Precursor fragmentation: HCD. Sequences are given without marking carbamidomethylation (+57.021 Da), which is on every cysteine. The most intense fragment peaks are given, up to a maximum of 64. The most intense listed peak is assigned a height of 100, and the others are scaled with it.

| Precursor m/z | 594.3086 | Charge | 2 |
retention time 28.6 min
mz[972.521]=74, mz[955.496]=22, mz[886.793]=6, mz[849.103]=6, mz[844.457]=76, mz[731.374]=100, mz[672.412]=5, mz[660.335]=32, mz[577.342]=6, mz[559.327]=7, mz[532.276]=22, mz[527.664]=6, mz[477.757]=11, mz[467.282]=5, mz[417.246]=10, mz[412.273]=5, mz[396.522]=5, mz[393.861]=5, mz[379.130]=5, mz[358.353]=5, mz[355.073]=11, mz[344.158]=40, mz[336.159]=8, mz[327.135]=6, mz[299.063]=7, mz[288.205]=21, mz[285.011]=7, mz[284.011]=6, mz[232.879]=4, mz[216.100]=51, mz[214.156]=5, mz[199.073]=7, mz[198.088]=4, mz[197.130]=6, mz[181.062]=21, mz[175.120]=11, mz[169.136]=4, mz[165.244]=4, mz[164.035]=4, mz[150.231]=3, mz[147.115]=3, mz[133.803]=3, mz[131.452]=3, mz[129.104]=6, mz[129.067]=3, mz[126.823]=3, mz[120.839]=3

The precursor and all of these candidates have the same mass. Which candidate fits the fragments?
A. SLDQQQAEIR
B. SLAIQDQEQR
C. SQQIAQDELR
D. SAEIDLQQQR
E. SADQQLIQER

(C)

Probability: 99%
Ions assigned: y1 +R (175.120), y2 +L (288.205), y3 +E (417.246), y4 +D (532.276), y5 +Q (660.335), y6 +A (731.374), y7 +I (844.457), y8 +Q (972.521), b2 +SQ (216.100), b3 +Q (344.158), y8-NH3 (955.496), y8-H2O++ (477.757), b2-H2O (198.088), b2-NH3 (199.073), b3-NH3 (327.135)